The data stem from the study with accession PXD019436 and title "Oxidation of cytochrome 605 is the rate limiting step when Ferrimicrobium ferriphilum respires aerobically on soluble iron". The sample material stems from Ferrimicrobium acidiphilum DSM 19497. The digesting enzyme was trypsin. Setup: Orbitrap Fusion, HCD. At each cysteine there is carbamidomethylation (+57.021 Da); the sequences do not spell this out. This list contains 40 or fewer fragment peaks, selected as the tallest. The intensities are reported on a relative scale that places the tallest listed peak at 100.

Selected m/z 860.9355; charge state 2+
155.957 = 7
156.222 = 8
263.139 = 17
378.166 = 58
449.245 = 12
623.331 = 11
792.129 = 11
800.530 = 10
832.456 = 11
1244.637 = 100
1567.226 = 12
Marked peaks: 832.46 -> y8; 1244.64 -> y12; 263.14 -> b2; 378.17 -> b3
Peptide: VYDVPSDIDASVAELK
Assignment confidence: probable, 90%
Modified residues: none
Molecular formula: C76H121N17O28
Calculated monoisotopic mass: 1719.8567 Da
Share of listed intensity explained: 73%
Bonds covered: 4 of 15
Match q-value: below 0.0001
Source protein: Adenosylhomocysteinase (ahcY, A0A0D8FXT6)
Protein positions: 383-398
Organism: Ferrimicrobium acidiphilum
Measured neutral mass: 1719.856 Da